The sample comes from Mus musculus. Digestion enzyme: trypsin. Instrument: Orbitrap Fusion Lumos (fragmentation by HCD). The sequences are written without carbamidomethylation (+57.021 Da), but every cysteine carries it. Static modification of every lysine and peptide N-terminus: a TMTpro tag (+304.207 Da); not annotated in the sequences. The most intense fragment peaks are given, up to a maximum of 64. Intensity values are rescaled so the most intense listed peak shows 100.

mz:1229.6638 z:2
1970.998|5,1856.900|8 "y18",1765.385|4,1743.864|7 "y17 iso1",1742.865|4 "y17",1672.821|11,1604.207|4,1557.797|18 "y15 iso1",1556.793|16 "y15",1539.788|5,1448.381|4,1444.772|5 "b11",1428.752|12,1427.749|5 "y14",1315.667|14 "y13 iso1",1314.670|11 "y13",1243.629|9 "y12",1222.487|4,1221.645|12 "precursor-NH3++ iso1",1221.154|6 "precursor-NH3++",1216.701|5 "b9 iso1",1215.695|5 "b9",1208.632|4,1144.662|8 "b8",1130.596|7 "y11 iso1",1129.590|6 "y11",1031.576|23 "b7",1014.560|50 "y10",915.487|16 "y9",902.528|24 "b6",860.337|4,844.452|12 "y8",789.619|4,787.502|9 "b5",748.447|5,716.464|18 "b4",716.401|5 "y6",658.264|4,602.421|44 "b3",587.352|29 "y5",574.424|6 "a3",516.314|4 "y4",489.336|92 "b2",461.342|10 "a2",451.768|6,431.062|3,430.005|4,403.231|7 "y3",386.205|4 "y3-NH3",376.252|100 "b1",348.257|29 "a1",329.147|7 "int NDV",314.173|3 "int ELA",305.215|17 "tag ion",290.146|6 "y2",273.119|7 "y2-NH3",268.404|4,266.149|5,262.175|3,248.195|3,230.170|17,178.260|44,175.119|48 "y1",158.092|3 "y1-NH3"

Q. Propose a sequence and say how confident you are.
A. ALINADELANDVAGAEALLDR
Reliability: very high, 99%

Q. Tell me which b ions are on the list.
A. b1, b2, b3, b4, b5, b6, b7, b8, b9 and b11.

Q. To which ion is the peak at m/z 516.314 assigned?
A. m/z 516.314 is due to y4, that is, the last 4 residues (LLDR), charge 1+.

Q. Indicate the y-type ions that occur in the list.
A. y1, y2, y3, y4, y5, y6, y8, y9, y10, y11, y12, y13, y14, y15, y17 and y18.

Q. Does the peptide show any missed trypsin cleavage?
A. It has none.